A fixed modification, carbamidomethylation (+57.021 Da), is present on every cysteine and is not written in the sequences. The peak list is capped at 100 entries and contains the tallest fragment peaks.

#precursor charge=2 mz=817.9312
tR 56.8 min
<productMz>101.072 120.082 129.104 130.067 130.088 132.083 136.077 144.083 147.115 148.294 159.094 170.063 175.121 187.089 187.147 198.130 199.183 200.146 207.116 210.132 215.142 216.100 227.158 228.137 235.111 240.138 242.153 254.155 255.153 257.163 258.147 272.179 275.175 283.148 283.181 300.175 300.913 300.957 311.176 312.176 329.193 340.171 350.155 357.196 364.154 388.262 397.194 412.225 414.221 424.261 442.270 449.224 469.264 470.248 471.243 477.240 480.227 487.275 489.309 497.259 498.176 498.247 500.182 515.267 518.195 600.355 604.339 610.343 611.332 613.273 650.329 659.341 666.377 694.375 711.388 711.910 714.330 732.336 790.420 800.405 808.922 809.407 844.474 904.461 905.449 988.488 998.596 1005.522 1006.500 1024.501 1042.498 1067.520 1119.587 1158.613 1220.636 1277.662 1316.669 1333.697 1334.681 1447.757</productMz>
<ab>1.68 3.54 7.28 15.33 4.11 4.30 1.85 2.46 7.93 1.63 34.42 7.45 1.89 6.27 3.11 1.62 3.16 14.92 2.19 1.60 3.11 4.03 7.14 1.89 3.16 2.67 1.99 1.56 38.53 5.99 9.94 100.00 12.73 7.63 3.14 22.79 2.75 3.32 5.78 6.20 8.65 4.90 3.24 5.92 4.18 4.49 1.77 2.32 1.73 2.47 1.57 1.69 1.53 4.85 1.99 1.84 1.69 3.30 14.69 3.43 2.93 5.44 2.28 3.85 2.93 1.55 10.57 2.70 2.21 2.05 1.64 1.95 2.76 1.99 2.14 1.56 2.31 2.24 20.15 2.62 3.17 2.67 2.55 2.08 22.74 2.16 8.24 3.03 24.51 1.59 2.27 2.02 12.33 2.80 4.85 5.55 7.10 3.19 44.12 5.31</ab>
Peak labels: {"y1 +R": 175.121, "y3 +PG": 329.193, "y4 +I": 442.270, "y9": 998.596, "y10 +C": 1158.613, "b2 +AY": 235.111, "b3 +E": 364.154, "b4 +L": 477.240, "y3-NH3": 312.176, "a2": 207.116, "p-H2O²⁺": 808.922, "p-NH3²⁺": 809.407, "immonium Q": 101.072, "immonium F": 120.082, "immonium Y": 136.077}
Possible identities:
1) AYELCPQAIFIPGR, 90%
PTMs: only the fixed ones
Molecular formula: C75H115N19O20S
Monoisotopic mass: 1633.8286 Da
Precursor mass error: +11.7 ppm
Matched intensity: 8%
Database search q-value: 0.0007
Protein: DNA polymerase IV (dinB, A0A2R8A219)
Protein positions: 80-93
Taxon: Carnobacterium divergens
Likely co-fragmented peptide: WLGGTLTNWDTIQK [z=2] - y1 147.115, y2 275.175, b2 300.175, b3 357.196, y3 388.262, b4 414.221, y4 489.309, b5 515.267, y5 604.339, y6 790.420, y7 904.461, y12 1333.697

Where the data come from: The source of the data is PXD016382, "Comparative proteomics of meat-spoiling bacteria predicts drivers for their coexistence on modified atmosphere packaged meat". Experimental condition: material: bacterial cells; medium: meat simulation medium; time: exponential growth phase. For digestion, trypsin was used. MS instrument: Q Exactive HF-X | fragmentation: HCD.